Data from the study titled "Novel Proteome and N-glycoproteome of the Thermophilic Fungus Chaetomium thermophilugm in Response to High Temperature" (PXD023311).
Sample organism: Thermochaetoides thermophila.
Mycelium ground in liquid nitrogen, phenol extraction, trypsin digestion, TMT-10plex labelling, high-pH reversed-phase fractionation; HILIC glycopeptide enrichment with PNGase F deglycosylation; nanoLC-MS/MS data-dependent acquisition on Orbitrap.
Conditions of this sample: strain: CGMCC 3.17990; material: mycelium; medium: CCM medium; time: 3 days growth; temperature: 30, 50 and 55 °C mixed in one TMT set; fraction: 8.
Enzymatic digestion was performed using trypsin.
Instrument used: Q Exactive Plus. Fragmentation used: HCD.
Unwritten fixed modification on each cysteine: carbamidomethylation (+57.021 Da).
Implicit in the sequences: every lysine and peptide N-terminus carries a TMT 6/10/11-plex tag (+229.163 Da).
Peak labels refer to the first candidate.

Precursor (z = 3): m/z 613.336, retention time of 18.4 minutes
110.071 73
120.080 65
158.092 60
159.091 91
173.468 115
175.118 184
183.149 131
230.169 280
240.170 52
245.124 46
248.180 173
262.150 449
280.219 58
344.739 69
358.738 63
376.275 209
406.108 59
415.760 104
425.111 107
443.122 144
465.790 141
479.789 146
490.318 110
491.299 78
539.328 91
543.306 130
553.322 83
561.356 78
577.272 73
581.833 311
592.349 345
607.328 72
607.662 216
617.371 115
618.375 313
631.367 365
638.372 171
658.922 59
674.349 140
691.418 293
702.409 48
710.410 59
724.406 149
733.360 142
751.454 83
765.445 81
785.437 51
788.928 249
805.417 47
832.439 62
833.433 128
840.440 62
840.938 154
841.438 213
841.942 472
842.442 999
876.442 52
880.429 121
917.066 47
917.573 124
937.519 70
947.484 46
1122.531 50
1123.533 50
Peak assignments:
* 175.118 = y1
* 262.150 = y2
* 577.272 = y4
* 733.360 = y6
* 880.429 = y7
* 1122.531 = y9
* 358.738 = b2 2+
* 415.760 = b3 2+
* 479.789 = b4 2+
* 553.322 = b5 2+
* 581.833 = b6 2+
* 631.367 = b7 2+
* 724.406 = b8 2+
* 788.928 = b9 2+
* 832.439 = b10 2+
* 158.092 = y1-NH3
* 245.124 = y2-NH3
* 607.328 = precursor-H2O 3+
* 607.662 = precursor-NH3 3+
* 120.080 = imm. F
* 159.091 = imm. W
* 230.169 = tag ion
* 1123.533 = y9 iso1
Assignment: KENQFGVWESR, probability 99%
Cleavages seen: 9 of 10; Protein: Uncharacterized protein (CTHT_0019920, G0S371); Location: 282-292; Observed mass: 1836.986 Da